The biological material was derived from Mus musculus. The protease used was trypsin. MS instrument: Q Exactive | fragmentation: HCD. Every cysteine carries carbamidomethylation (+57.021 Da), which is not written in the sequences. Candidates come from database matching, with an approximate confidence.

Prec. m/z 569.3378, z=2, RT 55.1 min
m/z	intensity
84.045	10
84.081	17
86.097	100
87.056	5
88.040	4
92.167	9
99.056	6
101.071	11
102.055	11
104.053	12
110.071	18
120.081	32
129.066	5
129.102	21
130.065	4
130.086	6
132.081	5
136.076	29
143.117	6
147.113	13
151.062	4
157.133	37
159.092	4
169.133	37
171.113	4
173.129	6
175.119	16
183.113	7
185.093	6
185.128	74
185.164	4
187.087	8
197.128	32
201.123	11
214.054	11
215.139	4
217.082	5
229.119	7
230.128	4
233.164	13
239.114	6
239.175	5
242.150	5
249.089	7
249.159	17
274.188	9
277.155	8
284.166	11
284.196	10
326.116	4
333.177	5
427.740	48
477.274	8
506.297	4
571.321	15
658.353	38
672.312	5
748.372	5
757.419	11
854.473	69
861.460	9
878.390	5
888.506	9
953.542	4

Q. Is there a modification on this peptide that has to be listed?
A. Nope.

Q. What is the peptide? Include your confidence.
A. AIVPVSPAEVR
Assignment confidence: near certain

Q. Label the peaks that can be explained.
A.
- 84.045: immonium E-H2O
- 86.097: immonium L/I
- 102.055: immonium E
- 157.133: a2
- 169.133: internal VP-CO
- 175.119: y1
- 185.093: internal SP
- 185.128: b2
- 197.128: internal VP
- 201.123: internal EV-CO
- 229.119: internal EV
- 274.188: y2
- 277.155: y5-H2O++
- 284.196: b3
- 427.740: y8++
- 477.274: y9++
- 571.321: y5
- 658.353: y6
- 757.419: y7
- 854.473: y8
- 953.542: y9

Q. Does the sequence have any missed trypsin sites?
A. No.

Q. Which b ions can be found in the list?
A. b2 and b3.

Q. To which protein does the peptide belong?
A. Inositol 1,4,5-trisphosphate-gated calcium channel ITPR1 (Itpr1, P11881), residues 431 to 441.